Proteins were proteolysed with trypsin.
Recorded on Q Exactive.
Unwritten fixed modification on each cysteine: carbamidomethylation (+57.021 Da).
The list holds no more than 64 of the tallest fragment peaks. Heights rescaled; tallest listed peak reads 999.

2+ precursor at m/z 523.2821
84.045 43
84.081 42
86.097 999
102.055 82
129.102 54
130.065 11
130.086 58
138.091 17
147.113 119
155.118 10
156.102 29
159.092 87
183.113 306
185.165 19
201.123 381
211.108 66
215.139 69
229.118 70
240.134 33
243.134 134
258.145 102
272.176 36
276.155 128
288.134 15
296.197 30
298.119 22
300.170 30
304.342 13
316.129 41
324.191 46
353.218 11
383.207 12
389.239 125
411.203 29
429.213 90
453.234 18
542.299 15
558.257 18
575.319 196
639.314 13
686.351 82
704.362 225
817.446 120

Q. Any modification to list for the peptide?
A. No modification to report.

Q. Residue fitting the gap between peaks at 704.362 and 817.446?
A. Measured gap 113.084 versus residue mass 113.084: a match to leucine or isoleucine (L/I).

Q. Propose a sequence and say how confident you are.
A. EVIEWLEK
Posterior probability: 99%

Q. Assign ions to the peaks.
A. 147.113 y1, 276.155 y2, 389.239 y3, 575.319 y4, 704.362 y5, 817.446 y6, 229.118 b2, 129.102 y1-18, 130.086 y1-17, 258.145 y2-18, 686.351 y5-18, 211.108 b2-18, 324.191 b3-18, 453.234 b4-18, 639.314 b5-18, 102.055 a1, 201.123 a2, 215.139 int. IE-28, 243.134 int. IE, 272.176 int. WL-28, 288.134 int. EW-28, 298.119 int. EW-18, 300.170 int. WL, 316.129 int. EW, 411.203 int. IEW-18, 429.213 int. IEW, 542.299 int. IEWL, 558.257 int. EWLE, 84.045 imm(E-18), 84.081 imm(K-17), 86.097 imm(L/I), 159.092 imm(W)